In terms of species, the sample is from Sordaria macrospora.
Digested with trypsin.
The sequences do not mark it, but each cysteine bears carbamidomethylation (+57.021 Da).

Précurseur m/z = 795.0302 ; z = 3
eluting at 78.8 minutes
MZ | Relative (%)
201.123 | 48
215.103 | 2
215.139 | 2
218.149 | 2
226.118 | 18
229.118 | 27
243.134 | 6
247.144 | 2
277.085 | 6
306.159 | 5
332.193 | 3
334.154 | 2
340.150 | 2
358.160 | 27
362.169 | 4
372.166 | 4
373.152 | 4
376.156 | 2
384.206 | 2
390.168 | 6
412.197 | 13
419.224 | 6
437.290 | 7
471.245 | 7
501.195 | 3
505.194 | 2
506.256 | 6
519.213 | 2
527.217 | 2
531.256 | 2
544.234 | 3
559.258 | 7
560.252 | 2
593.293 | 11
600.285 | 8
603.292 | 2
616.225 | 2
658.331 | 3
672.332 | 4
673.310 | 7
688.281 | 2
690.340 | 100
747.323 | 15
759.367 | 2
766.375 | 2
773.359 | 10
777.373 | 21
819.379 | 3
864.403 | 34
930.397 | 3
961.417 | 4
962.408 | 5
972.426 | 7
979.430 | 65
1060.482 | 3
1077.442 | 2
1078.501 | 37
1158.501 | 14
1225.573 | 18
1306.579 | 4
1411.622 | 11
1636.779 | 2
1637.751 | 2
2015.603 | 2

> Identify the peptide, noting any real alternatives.
DLELEM(ox)PQWFVDSSPSSSNAK (confidence 0.99)

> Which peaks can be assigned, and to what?
y2 +AK 218.15
y3 +N 332.19
y4 +S 419.22
y5 +S 506.26
y6 +S 593.29
y7 +P 690.34
y8 +S 777.37
y9 +S 864.40
y10 +D 979.43
y11 +V 1078.50
y12 +F 1225.57
b2 +DL 229.12
b3 +E 358.16
b4 +L 471.25
b5 +E 600.29
b6 +M(ox) 747.32
b8 +PQ 972.43
b9 +W 1158.50
y7-H2O 672.33
y7-NH3 673.31
y8-H2O 759.37
y10-H2O 961.42
y10-NH3 962.41
y11-H2O 1060.48
b3-H2O 340.15
a2 201.12
int VD 215.10
int LE-CO 215.14
int PQ 226.12
int LE 243.13
int FV 247.14
int EM(ox) 277.09
int WF-CO 306.16
int WF 334.15
int FVD 362.17
int M(ox)PQ 373.15
int LEM(ox) 390.17
int PQW 412.20
int ELEM(ox) 519.21
int PSSSNA 544.23
int PQWFV 658.33
int PQWFVD 773.36

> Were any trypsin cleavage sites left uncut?
Missed sites: 0.

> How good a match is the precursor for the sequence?
The theoretical value, m/z 795.0301, yields a relative error of +0.1 ppm.

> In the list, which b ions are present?
b2, b3, b4, b5, b6, b8 and b9.